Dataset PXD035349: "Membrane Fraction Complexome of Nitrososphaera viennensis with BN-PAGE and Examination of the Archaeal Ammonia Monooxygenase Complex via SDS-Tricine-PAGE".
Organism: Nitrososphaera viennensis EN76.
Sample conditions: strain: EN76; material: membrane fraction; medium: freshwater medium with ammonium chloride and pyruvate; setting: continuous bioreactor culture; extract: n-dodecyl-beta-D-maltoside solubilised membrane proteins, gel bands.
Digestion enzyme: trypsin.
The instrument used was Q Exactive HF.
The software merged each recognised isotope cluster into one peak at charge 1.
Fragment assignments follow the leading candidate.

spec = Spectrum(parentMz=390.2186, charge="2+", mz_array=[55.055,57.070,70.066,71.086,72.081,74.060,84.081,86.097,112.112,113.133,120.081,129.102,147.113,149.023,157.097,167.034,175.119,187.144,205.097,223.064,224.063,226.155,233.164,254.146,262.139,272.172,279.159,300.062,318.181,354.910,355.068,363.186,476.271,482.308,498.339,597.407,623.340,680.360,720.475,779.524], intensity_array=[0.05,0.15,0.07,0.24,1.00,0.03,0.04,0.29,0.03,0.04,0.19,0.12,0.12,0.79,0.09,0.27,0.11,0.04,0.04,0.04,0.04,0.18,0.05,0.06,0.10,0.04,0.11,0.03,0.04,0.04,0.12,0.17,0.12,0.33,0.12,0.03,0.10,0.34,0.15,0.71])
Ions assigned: {"147.113": "y(1)", "262.139": "y(2)", "363.186": "y(3)", "476.271": "y(4)", "623.340": "y(5)", "680.360": "y(6)", "157.097": "b(2)", "129.102": "a(2)", "318.181": "int(GFL)", "72.081": "immonium V", "74.060": "immonium T", "84.081": "immonium K-NH3", "86.097": "immonium L/I", "120.081": "immonium F"}
First choice: VGFLTDK
Conf.: 0.99
Monoisotopic mass: 778.4225 Da; Precursor mass error: +0.2 ppm; Backbone bonds with an ion: 6 of 6; Species: Nitrososphaera viennensis